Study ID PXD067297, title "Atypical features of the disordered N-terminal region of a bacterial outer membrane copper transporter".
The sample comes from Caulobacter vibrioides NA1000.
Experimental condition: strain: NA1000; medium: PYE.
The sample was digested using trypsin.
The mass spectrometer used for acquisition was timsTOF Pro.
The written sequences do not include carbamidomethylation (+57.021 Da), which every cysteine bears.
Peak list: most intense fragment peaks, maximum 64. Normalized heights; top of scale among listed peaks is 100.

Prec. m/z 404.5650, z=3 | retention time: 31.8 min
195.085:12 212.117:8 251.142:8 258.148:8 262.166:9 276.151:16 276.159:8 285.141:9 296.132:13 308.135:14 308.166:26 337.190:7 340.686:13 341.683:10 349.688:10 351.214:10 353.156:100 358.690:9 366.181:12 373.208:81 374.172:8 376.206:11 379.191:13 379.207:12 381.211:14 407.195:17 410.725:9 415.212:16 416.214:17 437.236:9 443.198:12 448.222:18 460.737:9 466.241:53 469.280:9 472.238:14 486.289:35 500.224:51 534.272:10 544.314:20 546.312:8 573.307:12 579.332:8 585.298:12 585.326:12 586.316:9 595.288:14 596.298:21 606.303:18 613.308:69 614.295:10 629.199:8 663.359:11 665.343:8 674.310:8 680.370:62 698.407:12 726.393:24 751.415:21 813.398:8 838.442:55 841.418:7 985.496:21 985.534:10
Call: LLFSAHGLPEK (99%)
PTMs: none | Formula: C57H90N14O15 | Calculated monoisotopic mass: 1210.6710 Da | Explained intensity: 40% | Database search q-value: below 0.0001 | Protein match: Ferrochelatase (hemH, B8GW40) | Protein positions: 188-198 | Taxon: Caulobacter vibrioides | Neutral mass: 1210.673 Da
Marked peaks: 258.148 (y_2-H2O) | 276.159 (y_2) | 296.132 (int SAH) | 340.686 (y_6^2) | 353.156 (int SAHG) | 373.208 (y_3) | 376.206 (y_7^2) | 379.207 (int AHGL) | 410.725 (y_8-H2O^2) | 486.289 (y_4) | 680.370 (y_6) | 726.393 (b_7) | 751.415 (y_7) | 838.442 (y_8) | 985.496 (y_9)